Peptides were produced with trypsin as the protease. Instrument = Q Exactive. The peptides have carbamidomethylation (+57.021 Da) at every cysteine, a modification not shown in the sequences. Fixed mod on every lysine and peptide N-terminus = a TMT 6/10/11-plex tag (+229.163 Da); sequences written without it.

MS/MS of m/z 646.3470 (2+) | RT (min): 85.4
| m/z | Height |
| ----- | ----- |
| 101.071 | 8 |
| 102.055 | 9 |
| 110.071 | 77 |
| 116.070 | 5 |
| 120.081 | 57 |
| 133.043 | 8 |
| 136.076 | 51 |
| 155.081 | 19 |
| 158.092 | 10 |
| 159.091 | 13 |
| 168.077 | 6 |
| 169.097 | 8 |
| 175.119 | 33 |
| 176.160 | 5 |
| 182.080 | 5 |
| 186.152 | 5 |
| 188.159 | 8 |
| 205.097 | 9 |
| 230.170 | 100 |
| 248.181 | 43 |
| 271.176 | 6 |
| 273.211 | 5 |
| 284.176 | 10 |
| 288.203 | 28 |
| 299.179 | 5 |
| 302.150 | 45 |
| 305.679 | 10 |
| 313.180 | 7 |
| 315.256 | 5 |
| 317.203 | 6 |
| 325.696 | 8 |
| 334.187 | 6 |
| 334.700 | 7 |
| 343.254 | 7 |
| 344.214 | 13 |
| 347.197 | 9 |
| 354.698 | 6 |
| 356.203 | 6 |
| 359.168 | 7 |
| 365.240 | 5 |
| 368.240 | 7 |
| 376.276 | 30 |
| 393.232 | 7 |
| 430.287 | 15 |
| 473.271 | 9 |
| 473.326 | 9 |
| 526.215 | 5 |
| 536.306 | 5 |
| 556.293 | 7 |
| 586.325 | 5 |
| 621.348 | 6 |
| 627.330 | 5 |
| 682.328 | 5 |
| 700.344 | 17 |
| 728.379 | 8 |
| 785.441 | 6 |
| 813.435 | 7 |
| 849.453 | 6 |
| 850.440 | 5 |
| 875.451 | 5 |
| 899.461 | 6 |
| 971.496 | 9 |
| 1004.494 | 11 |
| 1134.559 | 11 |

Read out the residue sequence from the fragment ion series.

From precursor m/z 646.3470 and charge 2+, the neutral mass comes to 1290.679 Da.

Here is the y series, read from the C-terminus and starting from water plus a proton (19.018):
y1 175.119: +156.101 = R
y2 288.203: +113.084 = L/I
y? 899.461: +611.258 = a stretch that the mass alone does not identify
Going from the last y ion to the whole peptide (MH+): 392.23 = Y with the terminal +229.16

b series, N-terminal end first, starting from the mass of a proton (1.007):
b1 393.232: +392.225 = Y with the terminal +229.16
b3 627.330: +234.098 = possibly A + Y, or F + S, or H + P (order not shown)
b4 728.379: +101.049 = T
b5 875.451: +147.072 = F
b6 1004.494: +129.043 = E
Last b ion to MH+ minus water: 269.18 = possibly L/I + R (order not shown)

Result: Y[gap 234.098]TFELR, incomplete where a mass is shown. L = Leu or Ile.

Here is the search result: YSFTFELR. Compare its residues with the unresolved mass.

Gap 234.098 -> SF (234.100)
Calculated mass 1290.681 Da; observed 1290.679 Da.

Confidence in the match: confident
Assignments:
immonium E 102.055
immonium F 120.081
immonium Y 136.076
y1-NH3 158.092
y1 175.119
tag ion 230.170
y2-NH3 271.176
y2 288.203
a1 365.240
b1 393.232
b3 627.330
b4 728.379
b5 875.451
y7 899.461
b6 1004.494